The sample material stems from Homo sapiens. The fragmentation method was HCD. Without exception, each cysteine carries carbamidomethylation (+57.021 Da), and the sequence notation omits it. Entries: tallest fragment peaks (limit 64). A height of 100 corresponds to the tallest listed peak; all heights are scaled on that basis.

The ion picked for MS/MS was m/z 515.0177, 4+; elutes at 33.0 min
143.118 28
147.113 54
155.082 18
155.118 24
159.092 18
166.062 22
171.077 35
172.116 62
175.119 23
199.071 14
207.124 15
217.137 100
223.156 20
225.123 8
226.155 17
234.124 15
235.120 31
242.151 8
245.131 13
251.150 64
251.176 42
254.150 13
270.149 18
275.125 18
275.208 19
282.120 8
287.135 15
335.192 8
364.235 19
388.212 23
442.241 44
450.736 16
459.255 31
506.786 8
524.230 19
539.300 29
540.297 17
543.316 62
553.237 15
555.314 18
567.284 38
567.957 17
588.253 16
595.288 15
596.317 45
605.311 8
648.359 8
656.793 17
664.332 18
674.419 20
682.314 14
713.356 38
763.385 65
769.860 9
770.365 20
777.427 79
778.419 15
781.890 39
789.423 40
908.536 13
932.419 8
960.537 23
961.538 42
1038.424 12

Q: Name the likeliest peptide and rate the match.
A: MIIHHLDECPHSQALKK
Confidence: 99%

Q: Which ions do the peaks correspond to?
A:
217.137: a2
147.113: y1
781.890: y13(2+)
713.356: y12(2+)
567.284: y14(3+)
674.419: y6
364.235: internal-IIH
275.208: y2
287.135: internal-SQA
245.131: b2
908.536: y8

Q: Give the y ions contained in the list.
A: y1, y2, y6, y8, y12, y13 and y14.